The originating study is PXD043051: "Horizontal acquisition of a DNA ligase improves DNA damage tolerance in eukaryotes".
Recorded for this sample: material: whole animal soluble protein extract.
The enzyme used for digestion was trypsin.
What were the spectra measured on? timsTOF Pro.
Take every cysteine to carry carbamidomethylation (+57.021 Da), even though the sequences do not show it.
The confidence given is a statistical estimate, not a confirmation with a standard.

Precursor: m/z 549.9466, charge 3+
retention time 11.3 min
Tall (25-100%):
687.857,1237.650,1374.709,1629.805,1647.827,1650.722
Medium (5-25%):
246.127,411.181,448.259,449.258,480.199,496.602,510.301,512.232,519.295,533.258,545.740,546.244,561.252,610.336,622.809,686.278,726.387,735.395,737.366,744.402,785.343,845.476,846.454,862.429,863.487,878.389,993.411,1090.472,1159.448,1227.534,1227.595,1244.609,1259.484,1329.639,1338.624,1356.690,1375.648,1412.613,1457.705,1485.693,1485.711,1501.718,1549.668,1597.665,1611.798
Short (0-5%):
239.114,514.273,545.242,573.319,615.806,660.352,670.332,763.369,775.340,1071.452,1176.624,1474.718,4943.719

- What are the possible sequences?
  CLHSMGVPRPHTQK (very high)

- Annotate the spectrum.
  246.127  a2
411.181  b3
480.199  b4-H2O
496.602  y13+++
610.336  y5
686.278  b6
687.857  y12++
735.395  y13-H2O++
744.402  y13++
785.343  b7
845.476  y7-H2O
846.454  y7-NH3
863.487  y7
1237.650  y11
1356.690  y12-H2O
1374.709  y12
1501.718  b13
1647.827  parent